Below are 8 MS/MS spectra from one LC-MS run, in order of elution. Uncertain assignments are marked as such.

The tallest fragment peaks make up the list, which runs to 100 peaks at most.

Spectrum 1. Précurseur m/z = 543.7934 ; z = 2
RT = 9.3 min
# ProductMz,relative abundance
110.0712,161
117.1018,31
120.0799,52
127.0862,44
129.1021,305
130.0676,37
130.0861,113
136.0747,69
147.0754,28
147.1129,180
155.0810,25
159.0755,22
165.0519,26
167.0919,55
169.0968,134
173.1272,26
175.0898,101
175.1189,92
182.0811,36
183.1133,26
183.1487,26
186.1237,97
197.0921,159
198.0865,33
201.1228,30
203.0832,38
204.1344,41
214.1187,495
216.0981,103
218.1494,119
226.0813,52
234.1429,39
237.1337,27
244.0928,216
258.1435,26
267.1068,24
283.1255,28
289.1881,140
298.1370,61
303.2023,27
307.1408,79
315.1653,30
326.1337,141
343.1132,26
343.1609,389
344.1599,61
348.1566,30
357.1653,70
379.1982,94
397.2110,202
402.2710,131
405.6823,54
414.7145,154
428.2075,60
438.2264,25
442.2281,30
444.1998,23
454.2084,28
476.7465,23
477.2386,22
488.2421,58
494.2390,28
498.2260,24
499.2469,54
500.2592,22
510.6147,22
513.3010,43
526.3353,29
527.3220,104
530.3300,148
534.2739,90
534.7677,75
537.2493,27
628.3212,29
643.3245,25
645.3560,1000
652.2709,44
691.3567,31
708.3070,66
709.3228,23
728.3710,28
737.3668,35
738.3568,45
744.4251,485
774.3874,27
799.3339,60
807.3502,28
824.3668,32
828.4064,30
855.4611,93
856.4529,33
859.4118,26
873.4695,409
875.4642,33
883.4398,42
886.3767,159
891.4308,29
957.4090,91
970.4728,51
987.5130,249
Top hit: VNEVN(+0.98)QLAAK 0.99
Modified residues: deamidation on N5; Formula: C46H79N13O17; Calculated monoisotopic mass: 1085.5717 Da; Precursor error: +0.5 ppm; Backbone bonds with an ion: 9 of 9
Peaks accounted for:
  645.36 y6
  214.12 b2
  744.43 y7
  873.47 y8
  343.16 b3
  129.10 y1-H2O
  987.51 y9
  244.09 int(NE)
  147.11 y1
  197.09 b2-NH3
  530.33 y5
  326.13 b3-NH3
  289.19 y3
  402.27 y4
  218.15 y2
  130.09 y1-NH3
  216.10 int(NE-CO)
  186.12 a2
  855.46 y8-H2O
  226.08 int(NE-H2O)
  513.30 y5-NH3
  315.17 a3
  201.12 y2-NH3
  442.23 b4

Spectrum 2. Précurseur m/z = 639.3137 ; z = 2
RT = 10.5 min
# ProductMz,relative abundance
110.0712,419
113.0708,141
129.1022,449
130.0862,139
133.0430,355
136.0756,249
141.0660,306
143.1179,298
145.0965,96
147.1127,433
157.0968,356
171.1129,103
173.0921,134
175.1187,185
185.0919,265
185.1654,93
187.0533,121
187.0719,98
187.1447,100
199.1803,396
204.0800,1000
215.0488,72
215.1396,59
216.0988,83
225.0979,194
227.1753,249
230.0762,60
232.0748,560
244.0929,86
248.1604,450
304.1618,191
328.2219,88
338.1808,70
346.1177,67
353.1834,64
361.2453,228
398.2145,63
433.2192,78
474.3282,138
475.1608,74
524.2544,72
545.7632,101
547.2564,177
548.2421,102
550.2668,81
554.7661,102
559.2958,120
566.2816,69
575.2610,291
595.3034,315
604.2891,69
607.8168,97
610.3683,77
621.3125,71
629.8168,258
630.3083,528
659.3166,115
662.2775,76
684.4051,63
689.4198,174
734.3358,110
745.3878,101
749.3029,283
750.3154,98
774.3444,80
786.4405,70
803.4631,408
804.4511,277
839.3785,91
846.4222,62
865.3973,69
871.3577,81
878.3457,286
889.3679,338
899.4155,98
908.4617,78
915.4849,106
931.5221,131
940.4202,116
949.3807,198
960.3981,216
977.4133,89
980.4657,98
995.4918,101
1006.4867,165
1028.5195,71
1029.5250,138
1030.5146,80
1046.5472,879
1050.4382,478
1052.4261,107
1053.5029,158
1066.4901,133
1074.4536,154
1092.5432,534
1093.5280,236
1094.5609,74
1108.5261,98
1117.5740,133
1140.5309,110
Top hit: C(+57.02)AN(+0.98)QNSQLLTK 0.65 or C(+57.02)ANQ(+0.98)NSQLLTK 0.20 or C(+57.02)ANQN(+0.98)SQLLTK 0.15
Peaks accounted for (top candidate):
  204.08 a2
  1046.55 y9
  232.07 b2
  630.31 precursor-H2O++
  248.16 y2
  129.10 y1-H2O
  147.11 y1
  803.46 y7
  133.04 a1
  361.25 y3
  689.42 y6
  130.09 y1-NH3
  474.33 y4
  1029.53 y9-NH3
  931.52 y8
  559.30 y10++
  328.22 int(LLT)
  475.16 b4
  786.44 y7-NH3

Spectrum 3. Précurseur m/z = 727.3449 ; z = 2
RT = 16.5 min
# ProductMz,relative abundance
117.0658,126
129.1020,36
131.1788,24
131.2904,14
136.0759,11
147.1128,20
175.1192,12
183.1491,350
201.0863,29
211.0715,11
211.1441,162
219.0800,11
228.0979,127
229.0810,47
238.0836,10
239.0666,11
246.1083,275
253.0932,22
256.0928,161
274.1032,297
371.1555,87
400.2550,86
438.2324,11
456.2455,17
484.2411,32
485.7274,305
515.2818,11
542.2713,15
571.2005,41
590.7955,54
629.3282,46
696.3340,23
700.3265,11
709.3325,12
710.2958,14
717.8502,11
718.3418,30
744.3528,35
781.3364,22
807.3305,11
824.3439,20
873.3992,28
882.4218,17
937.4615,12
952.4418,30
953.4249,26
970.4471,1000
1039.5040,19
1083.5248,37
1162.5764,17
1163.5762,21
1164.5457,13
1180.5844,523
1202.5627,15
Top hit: (+57.02)-SEPIPEDNDGPVK 0.65 or SE(+57.02)PIPEDNDGPVK 0.10
Peaks accounted for (top candidate):
  970.45 y9
  1180.58 y11
  183.15 int(PI-CO)
  485.73 y9++
  274.10 b2
  246.11 a2
  211.14 int(PI)
  256.09 b2-H2O
  117.07 a1
  371.16 b3
  400.26 y4
  590.80 y11++
  629.33 y6
  571.20 int(PEDND)
  1083.52 y10
  129.10 y1-H2O
  744.35 y7
  484.24 b4
  718.34 precursor-H2O++
  952.44 y9-H2O
  873.40 y8
  953.42 y9-NH3
  1163.58 y11-H2O isotope
  147.11 y1
  1162.58 y11-H2O
  456.25 a4
  542.27 y10++
  515.28 y5

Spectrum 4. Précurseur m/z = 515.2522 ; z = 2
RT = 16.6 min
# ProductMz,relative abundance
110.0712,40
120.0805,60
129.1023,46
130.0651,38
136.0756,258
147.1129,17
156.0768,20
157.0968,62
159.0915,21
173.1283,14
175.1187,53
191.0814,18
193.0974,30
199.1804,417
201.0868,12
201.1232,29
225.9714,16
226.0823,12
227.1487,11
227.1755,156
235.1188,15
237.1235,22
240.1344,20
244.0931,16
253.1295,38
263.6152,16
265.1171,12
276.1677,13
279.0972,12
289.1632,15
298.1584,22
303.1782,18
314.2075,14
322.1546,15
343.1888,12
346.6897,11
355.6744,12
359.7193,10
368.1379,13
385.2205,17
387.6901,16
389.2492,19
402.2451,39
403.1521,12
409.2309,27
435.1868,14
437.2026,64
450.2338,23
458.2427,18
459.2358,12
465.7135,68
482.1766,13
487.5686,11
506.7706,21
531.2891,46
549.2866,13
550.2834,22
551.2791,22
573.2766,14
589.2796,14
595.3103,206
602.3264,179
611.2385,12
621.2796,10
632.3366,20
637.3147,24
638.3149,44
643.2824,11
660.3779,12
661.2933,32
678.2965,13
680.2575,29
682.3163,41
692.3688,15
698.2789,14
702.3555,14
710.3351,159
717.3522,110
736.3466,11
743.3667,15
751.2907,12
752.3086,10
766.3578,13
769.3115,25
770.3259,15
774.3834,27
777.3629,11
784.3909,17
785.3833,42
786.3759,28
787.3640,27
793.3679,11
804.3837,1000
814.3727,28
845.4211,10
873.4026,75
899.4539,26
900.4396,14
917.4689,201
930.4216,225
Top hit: VGYDWRPH 0.99
Modified residues: none; Formula: C48H64N14O12; Calculated monoisotopic mass: 1028.4828 Da; Precursor error: +6.8 ppm; Backbone bonds with an ion: 7 of 7
Peaks accounted for:
  136.08 Imm-Y
  930.42 y7
  595.31 y4
  710.34 y5
  873.40 y6
  465.71 y7++
  437.20 y6++
  157.10 b2
  129.10 a2
  110.07 Imm-H
  253.13 y2
  409.23 y3
  298.16 y4++
  159.09 Imm-W
  156.08 y1
  235.12 y2-H2O
  435.19 b4
  355.67 y5++
  777.36 b6
  621.28 int(YDWR)

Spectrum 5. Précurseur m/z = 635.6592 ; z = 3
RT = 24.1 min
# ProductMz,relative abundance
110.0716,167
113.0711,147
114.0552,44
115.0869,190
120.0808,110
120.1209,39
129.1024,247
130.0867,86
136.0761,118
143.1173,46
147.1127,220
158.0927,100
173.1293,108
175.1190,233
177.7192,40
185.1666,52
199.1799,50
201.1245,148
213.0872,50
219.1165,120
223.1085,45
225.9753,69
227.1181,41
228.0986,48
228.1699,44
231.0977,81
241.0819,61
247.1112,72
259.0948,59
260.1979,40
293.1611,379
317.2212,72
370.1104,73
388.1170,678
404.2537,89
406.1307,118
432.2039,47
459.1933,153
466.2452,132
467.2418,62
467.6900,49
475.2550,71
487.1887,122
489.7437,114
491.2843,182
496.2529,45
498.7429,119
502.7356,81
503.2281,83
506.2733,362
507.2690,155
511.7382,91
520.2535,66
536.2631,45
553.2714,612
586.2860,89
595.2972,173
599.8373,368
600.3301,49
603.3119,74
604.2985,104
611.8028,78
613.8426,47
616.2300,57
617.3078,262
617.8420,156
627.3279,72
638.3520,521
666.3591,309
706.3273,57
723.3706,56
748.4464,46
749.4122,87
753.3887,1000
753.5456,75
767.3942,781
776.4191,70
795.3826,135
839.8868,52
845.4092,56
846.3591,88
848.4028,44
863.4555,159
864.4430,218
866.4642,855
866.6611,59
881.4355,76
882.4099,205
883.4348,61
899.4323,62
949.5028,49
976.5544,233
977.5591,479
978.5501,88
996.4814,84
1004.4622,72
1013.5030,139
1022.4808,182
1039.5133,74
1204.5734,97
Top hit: ASSLHGGAGGSRISISSGFR isolated at M+1 0.90
Modified residues: none; Formula: C79H130N28O27; Calculated monoisotopic mass: 1902.9660 Da; Backbone bonds with an ion: 9 of 19
Peaks accounted for:
  753.39 y7
  866.46 y8
  553.27 b6
  666.36 y6
  175.12 y1
  864.44 y18-H2O++
  882.41 b11
  110.07 Imm-H
  795.38 b10
  466.25 y4
  120.08 Imm-F
  158.09 y1-NH3
  603.31 y12-H2O++
  228.10 b3-H2O
  496.25 b5

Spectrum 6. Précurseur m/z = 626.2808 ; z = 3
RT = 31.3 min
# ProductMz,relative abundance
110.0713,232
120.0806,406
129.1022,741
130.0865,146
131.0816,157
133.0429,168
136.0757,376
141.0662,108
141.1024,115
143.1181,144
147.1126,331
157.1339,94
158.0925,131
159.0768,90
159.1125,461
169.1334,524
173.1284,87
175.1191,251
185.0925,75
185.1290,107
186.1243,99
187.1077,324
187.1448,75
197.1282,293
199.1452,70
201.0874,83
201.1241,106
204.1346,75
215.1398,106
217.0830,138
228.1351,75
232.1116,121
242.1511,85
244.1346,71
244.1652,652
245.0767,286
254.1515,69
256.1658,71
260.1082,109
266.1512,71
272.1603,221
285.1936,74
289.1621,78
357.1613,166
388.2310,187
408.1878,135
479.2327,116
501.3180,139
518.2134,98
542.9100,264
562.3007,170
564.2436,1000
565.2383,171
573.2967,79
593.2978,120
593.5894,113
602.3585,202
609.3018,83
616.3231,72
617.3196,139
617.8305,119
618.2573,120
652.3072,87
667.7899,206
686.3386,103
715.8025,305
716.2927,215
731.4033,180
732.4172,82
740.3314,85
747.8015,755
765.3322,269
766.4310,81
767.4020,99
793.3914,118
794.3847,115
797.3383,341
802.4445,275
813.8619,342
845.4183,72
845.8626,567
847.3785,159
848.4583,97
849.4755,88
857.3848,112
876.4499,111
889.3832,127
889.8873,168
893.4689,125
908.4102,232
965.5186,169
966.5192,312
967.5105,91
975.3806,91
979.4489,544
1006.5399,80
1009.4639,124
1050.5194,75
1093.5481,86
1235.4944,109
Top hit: VSPVC(+57.02)VAETGDNFAGGM(+15.99)K, carrying a sodium ion in place of a proton (+21.982 Da) at an undetermined site 0.90
Peaks accounted for:
  564.24 y16+++
  747.80 y14++
  129.10 y1-H2O
  845.86 y16++
  159.11 a2
  120.08 Imm-F
  813.86 y16-CH4SO++
  797.34 y15++
  147.11 y1
  187.11 b2
  715.80 y14-CH4SO++
  765.33 y15-CH4SO++
  667.79 y13++
  562.30 y6-CH4SO
  889.89 y17++ isotope
  133.04 Imm-C(cam)
  357.16 int(PVC(+57.02))
  130.09 y1-NH3
  408.19 y4
  889.38 y17++
  618.26 y12++
  479.23 y5
  857.38 y17-CH4SO++
  1235.49 y12
  518.21 y10++
  740.33 y7
  256.17 a3
  266.15 b3-H2O

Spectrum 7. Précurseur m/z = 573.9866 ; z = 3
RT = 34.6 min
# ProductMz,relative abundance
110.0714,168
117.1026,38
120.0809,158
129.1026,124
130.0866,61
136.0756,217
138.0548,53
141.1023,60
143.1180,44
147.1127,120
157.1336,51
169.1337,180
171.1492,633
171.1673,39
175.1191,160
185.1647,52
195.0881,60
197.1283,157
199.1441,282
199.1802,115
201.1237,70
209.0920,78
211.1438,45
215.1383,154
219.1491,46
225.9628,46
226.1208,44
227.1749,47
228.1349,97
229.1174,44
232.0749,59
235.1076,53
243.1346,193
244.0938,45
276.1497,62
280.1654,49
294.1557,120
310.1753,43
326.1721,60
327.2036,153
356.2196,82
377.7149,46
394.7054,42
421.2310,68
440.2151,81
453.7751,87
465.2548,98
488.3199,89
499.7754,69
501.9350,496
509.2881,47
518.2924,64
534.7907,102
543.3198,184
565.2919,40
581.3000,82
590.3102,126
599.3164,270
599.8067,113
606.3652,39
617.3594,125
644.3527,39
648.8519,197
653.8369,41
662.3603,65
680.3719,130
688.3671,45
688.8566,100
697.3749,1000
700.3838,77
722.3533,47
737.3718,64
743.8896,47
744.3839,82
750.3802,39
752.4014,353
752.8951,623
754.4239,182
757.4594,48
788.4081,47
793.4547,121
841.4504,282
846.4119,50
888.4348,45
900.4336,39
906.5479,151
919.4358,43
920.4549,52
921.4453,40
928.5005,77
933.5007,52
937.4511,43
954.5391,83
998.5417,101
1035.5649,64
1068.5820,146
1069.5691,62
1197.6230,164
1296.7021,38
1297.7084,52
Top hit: VVQPVENLSHESLIR 0.99
Modified residues: none; Formula: C75H126N22O24; Calculated monoisotopic mass: 1718.9315 Da; Precursor error: +3.7 ppm; Backbone bonds with an ion: 11 of 14
Peaks accounted for:
  697.37 y12++
  171.15 a2
  752.90 y13-NH3++
  752.40 y13-H2O++
  199.14 b2
  841.45 y7
  599.32 y10++
  648.85 y11++
  754.42 y6
  169.13 int(PV-CO)
  110.07 Imm-H
  1197.62 y10
  175.12 y1
  197.13 int(PV)
  327.20 b3
  1068.58 y9
  590.31 y10-H2O++
  617.36 y5
  199.18 int(LI-CO)
  534.79 y9++
  688.86 y12-NH3++
  465.25 y12+++
  228.13 int(VQ)
  488.32 y4
  954.54 y8
  440.22 int(PVEN)
  201.12 int(LS)
  421.23 y7++
  326.17 int(PVE)
  1297.71 y11 isotope
  227.17 int(LI)
  377.71 y6++
  688.37 y12-H2O++
  244.09 int(EN)
  226.12 int(QP)
  229.12 int(VE)
  310.18 b3-NH3
  1296.70 y11

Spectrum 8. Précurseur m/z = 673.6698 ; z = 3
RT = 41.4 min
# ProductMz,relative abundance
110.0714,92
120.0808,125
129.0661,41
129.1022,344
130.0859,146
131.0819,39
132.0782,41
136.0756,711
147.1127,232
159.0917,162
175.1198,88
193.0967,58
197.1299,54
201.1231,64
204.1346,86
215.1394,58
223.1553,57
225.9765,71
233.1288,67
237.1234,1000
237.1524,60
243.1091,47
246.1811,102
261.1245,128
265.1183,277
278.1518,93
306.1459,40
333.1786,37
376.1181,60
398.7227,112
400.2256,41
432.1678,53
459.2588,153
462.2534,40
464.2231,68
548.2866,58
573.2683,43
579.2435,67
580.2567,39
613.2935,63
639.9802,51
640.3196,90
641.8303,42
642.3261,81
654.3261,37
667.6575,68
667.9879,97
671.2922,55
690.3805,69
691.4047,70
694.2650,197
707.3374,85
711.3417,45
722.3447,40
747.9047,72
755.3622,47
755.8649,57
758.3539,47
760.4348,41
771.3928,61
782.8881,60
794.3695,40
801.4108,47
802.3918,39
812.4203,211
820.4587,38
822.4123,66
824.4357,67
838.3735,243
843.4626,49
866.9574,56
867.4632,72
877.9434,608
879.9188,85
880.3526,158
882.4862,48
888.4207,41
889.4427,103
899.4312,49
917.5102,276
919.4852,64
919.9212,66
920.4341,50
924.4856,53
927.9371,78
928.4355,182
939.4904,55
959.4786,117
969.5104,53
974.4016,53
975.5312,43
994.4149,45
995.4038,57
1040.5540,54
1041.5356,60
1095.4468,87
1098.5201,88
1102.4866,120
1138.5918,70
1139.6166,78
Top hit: TYMEDLQAKPEFQAVVK + a sodium ion in place of a proton (+21.982 Da) (site open) 0.90
Peaks accounted for:
  237.12 a2
  136.08 Imm-Y
  877.94 y15++
  129.10 y1-H2O
  265.12 b2
  917.51 y8
  147.11 y1
  812.42 y14++
  928.44 b16-NH3++
  459.26 y8++
  130.09 y1-NH3
  120.08 Imm-F
  1102.49 b9
  959.48 y16++
  246.18 y2
  667.99 precursor-NH3+++
  927.94 b16-H2O++
  747.90 y13++
  667.66 precursor-H2O+++
  974.40 b8
  573.27 int(PEFQA)
  820.46 y7

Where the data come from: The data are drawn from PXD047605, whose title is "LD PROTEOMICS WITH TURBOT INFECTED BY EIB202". In terms of species, the sample is from Scophthalmus maximus. The sample: material: liver lipid droplets; time: 48 hours post-injection; treatment: PBS injection (control). The proteins were cleaved with trypsin. MS2 spectra: HCD, acquired on Q Exactive HF.